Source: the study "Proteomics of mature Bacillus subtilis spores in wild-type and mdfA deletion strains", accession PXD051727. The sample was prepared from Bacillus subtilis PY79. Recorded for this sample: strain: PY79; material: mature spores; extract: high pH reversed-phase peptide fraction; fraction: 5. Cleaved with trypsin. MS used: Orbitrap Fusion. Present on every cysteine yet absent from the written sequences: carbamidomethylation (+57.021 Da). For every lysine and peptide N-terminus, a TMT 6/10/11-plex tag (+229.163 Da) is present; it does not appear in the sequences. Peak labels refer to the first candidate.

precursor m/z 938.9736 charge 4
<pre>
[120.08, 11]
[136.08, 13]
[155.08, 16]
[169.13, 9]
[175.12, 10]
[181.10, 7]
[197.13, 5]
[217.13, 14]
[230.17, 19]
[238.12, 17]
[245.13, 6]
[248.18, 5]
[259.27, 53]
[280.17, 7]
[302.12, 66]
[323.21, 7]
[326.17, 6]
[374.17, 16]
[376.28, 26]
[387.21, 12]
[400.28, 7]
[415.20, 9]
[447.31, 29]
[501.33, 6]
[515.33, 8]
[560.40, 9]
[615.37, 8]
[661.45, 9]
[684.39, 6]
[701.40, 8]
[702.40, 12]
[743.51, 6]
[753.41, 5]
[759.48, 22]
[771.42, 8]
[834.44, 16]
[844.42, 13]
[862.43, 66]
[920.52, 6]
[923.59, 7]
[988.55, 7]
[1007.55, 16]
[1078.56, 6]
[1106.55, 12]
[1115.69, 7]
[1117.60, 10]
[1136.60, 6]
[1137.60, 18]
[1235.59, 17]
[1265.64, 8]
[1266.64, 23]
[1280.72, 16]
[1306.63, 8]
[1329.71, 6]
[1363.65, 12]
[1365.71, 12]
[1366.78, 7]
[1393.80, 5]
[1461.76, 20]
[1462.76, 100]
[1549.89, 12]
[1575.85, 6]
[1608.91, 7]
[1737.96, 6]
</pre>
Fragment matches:
376.28 → y1 +K
447.31 → y2 +A
560.40 → y3 +I
661.45 → y4 +T
400.28 → b2 +AV
501.33 → b3 +T
615.37 → b5 +GG
702.40 → b6 +S
862.43 → b7 +C
1106.55 → b9 +PF
1235.59 → b10 +E
1306.63 → b11 +A
1363.65 → b12 +G
988.55 → y7-CH4SO
1117.60 → y8-CH4SO
684.39 → b6-H2O
844.42 → b7-H2O
834.44 → a7
1078.56 → a9
374.17 → int. PFE
120.08 → immonium F
136.08 → immonium Y
230.17 → intact tag
Leading candidate: AVTGGSCPFEAGYFVAPTVFANVEDEM(+15.99)TIAK (probable, 90%)
Formula: C163[13C]8H260N36[15N]2O52S2; Theoretical neutral mass: 3751.8519 Da; Error: +3.6 ppm; Bond coverage: 13 of 30; Source protein: Putative aldehyde dehydrogenase DhaS (dhaS, O34660); Residues: 365-395; Precursor neutral mass: 3751.865 Da; Order not shown by the fragments: A1-V2, P8-F9, Y13-M27